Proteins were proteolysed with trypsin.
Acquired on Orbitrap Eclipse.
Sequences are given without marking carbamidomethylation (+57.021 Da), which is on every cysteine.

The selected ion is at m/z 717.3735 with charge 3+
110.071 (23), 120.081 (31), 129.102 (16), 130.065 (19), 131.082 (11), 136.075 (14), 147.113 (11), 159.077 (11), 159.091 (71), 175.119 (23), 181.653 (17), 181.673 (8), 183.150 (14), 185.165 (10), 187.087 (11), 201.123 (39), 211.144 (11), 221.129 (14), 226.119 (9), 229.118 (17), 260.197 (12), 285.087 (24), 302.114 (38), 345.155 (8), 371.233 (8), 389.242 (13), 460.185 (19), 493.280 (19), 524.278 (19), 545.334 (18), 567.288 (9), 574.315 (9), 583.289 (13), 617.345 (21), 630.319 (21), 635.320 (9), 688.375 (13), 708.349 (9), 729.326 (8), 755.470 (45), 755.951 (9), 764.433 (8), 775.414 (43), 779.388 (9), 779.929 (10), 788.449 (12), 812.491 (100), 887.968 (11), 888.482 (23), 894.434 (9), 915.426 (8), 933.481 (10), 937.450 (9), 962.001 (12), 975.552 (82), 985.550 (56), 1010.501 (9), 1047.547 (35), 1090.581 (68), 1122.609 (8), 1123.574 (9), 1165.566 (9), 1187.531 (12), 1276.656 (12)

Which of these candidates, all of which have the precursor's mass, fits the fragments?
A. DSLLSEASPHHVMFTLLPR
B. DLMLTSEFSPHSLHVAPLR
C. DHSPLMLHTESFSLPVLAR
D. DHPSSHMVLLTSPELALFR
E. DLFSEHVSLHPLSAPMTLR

DLFSEHVSLHPLSAPMTLR, choice E.

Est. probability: 99%
Peak labels: 985.550 y9; 775.414 y7; 201.123 a2; 120.081 imm. F; 110.071 imm. H; 175.119 y1; 617.345 y5; 493.280 y9(2+); 229.118 b2; 688.375 y6; 583.289 b10(2+); 887.968 y16(2+); 779.929 y14(2+); 1010.501 b9-H2O; 1165.566 b10; 729.326 b6; 1122.609 y10; 915.426 b8
Looks chimeric with: SAWDYGPLGVELK, charge 2, m/z 717.87; its peaks: 147.113 y1; 159.077 b2; 260.197 y2; 345.155 b3; 389.242 y3; 460.185 b4; 545.334 y5; 755.470 y7; 812.491 y8; 975.552 y9; 1090.581 y10; 1276.656 y11